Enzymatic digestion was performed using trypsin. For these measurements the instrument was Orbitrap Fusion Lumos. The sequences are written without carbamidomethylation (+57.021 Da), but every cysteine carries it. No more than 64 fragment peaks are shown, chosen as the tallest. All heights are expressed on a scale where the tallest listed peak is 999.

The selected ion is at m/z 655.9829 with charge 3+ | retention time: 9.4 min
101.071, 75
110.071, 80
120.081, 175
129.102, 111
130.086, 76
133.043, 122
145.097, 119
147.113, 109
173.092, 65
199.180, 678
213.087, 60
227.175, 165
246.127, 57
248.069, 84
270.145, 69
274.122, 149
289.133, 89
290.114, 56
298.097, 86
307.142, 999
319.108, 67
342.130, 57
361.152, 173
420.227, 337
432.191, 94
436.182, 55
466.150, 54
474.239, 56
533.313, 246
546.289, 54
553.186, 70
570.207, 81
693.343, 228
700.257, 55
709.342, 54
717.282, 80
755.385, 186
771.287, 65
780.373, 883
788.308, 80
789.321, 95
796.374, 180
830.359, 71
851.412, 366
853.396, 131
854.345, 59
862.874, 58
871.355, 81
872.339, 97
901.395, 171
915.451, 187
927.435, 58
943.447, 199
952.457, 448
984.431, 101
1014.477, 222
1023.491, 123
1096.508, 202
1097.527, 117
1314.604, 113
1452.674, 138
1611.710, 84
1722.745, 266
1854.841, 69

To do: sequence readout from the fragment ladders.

A precursor at m/z 655.9829 with charge 3+ means a neutral mass of 1964.927 Da.

The y series goes from the C-terminus, and its starting value is water plus a proton (19.018):
y1 147.113: +128.095 = K
y2 307.142: +160.029 = C(+57.02)
y3 420.227: +113.085 = L/I
y4 533.313: +113.086 = L/I
y5 693.343: +160.030 = C(+57.02)
y6 780.373: +87.030 = S
y7 851.412: +71.039 = A
y8 952.457: +101.045 = T
y9 1023.491: +71.034 = A
y ion 1314.604: +291.113 = maybe Q + Y; order not shown
y ion 1611.710: +297.106 = maybe C(+57.02) + H; order not shown
Gap from the last y ion to MH+: 354.22 = a stretch that the mass alone does not identify

For the b series, read from the N-terminus and start from a proton (1.007):
b2 227.175: +226.168 = tentatively L/I + L/I
b ion 709.342: +482.167 = a stretch that the mass alone does not identify
b ion 796.374: +87.032 = S
b ion 943.447: +147.073 = F
b ion 1014.477: +71.030 = A

From b 227.175, y 1611.710 and the neutral mass: 128.06 = Q
From b 709.342, y 1314.604 and the neutral mass: 57.00 = G

From these steps alone: [226.168]Q[297.106]GSFATASCLLCK. L stands for leucine or isoleucine, which have the same mass.

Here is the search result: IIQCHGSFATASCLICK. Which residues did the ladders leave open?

Gap 226.168 -> II (226.168)
Gap 297.106 -> C[Carbamidomethyl]H (297.090)
Calculated mass 1964.927 Da; observed 1964.927 Da.

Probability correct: 0.99
Assigned peaks:
y1: 147.113
y2: 307.142
y3: 420.227
y4: 533.313
y5: 693.343
y6: 780.373
y7: 851.412
y8: 952.457
y9: 1023.491
y12: 1314.604
y14: 1611.710
b2: 227.175
b6: 709.342
b7: 796.374
b8: 943.447
b9: 1014.477
y1-18: 129.102
y1-17: 130.086
y2-18: 289.133
y2-17: 290.114
y15-17: 1722.745
b10-18: 1097.527
a2: 199.180
a8: 915.451
int. AT-28: 145.097
int. AT: 173.092
int. CL-28: 246.127
int. SC: 248.069
int. CL: 274.122
int. CH: 298.097
int. ASC: 319.108
int. SCL: 361.152
int. ASCL: 432.191
int. SCLI: 474.239
immonium Q: 101.071
immonium H: 110.071
immonium F: 120.081
immonium C(cam): 133.043